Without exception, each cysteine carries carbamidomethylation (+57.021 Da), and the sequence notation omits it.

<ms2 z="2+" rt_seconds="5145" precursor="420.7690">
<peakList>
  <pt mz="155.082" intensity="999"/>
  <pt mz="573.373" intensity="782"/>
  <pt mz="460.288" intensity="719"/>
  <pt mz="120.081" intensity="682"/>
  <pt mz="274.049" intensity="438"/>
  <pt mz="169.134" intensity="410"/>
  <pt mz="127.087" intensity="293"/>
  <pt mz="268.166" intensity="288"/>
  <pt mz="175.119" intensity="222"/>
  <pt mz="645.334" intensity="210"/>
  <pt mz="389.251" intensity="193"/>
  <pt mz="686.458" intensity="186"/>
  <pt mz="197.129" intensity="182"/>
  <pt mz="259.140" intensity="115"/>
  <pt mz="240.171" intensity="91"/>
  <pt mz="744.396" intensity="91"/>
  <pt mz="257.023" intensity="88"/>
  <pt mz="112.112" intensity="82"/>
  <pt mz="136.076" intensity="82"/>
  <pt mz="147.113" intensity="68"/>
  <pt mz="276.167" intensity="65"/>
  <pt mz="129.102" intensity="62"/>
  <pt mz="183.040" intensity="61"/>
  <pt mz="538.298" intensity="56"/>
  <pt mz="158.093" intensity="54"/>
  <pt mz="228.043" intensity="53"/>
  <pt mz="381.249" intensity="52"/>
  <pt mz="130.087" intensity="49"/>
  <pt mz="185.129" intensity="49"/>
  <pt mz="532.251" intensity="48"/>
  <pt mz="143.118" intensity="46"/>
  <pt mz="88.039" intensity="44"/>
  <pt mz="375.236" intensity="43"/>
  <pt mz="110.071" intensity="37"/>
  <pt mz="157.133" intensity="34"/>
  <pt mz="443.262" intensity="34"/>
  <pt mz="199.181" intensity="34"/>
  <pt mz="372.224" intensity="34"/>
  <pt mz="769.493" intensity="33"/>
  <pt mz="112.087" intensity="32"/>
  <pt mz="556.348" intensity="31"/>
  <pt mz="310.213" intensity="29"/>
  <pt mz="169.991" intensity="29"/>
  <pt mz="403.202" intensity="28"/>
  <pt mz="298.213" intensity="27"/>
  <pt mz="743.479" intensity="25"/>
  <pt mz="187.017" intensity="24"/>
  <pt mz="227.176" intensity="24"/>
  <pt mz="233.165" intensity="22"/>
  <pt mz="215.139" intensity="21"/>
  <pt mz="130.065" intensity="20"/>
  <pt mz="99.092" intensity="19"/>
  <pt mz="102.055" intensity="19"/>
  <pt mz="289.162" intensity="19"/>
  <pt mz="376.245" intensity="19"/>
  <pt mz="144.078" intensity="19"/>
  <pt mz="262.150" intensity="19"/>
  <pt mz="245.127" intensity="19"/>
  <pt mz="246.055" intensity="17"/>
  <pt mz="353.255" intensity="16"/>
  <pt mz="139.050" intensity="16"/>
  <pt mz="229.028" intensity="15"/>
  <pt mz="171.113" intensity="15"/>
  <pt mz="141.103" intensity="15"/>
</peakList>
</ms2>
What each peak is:
m/z 112.087: imm R-NH3
m/z 127.087: a2
m/z 143.118: internal GL-CO
m/z 155.082: b2
m/z 157.133: internal LA-CO
m/z 158.093: y1-NH3
m/z 171.113: internal GL
m/z 175.119: y1
m/z 185.129: internal LA
m/z 197.129: internal LT-H2O
m/z 199.181: internal LL-CO
m/z 215.139: internal LT
m/z 227.176: internal LL
m/z 240.171: a3
m/z 259.140: y2-NH3
m/z 268.166: b3
m/z 276.167: y2
m/z 298.213: internal LLA
m/z 353.255: a4
m/z 372.224: y3-NH3
m/z 381.249: b4
m/z 389.251: y3
m/z 443.262: y4-NH3
m/z 460.288: y4
m/z 556.348: y5-NH3
m/z 573.373: y5
m/z 686.458: y6
m/z 743.479: y7
Putative IDs:
#1 [+26.0157]-AGLLALTR	85%
Mods: an acetaldehyde adduct on the N-terminus | Theoretical neutral mass: 839.5229 Da | Precursor error: +0.7 ppm | Share of listed intensity explained: 61% | Species: Bombyx mori | Neutral mass: 839.523 Da

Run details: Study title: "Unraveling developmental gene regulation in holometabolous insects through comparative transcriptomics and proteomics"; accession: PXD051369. Source organism: Bombyx mori. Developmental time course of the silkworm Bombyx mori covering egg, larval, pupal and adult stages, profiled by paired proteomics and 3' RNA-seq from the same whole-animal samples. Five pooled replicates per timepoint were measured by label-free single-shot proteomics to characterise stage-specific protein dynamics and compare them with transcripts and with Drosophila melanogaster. Conditions of this sample: material: whole animal; time: egg, freshly laid (white); stage: egg. Protease used: trypsin. Spectra were recorded on Orbitrap Exploris 480 using HCD fragmentation.